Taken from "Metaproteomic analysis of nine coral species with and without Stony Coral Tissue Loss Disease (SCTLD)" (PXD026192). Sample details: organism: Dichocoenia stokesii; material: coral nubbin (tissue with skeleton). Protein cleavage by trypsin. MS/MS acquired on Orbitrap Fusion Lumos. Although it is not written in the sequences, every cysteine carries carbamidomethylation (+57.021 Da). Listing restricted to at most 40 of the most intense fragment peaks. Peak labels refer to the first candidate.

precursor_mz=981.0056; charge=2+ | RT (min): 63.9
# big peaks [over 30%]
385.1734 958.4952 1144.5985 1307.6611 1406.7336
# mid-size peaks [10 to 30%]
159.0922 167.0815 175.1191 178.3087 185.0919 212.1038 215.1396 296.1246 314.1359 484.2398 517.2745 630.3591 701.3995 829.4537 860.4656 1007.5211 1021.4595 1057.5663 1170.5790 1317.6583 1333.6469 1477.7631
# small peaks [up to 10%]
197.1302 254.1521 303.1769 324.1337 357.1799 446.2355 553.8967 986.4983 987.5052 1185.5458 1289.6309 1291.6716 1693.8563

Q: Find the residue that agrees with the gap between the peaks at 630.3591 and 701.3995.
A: Peak-to-peak difference 71.0404; matches alanine (A), residue mass 71.0371.

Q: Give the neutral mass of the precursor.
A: Take the m/z, subtract 1.00728, multiply what remains by 2, and you get 1959.997 Da.

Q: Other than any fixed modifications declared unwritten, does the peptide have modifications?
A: No, none to report.

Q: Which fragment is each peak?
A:
167.08 int(PS-H2O)
175.12 y1
185.09 int(PS)
296.12 int(PSE-H2O)
314.14 int(PSE)
357.18 int(VEQ)
385.17 int(APSE)
446.24 y4
484.24 b5
517.27 y5
630.36 y6
701.40 y7
829.45 y8
958.50 y9
1057.57 y10
1144.60 y11
1307.66 y12
1406.73 y13
1477.76 y14
1693.86 y16

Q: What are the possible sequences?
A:
  VAPSEAVYSVEQAIAAAER (firm, 99%)

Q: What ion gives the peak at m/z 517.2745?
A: The m/z 517.2745 peak is y5, meaning the last 5 residues (AAAER), charge 1+.

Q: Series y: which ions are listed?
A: y1, y4, y5, y6, y7, y8, y9, y10, y11, y12, y13, y14 and y16.

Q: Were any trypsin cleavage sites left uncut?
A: No missed sites.

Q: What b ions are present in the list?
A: b5.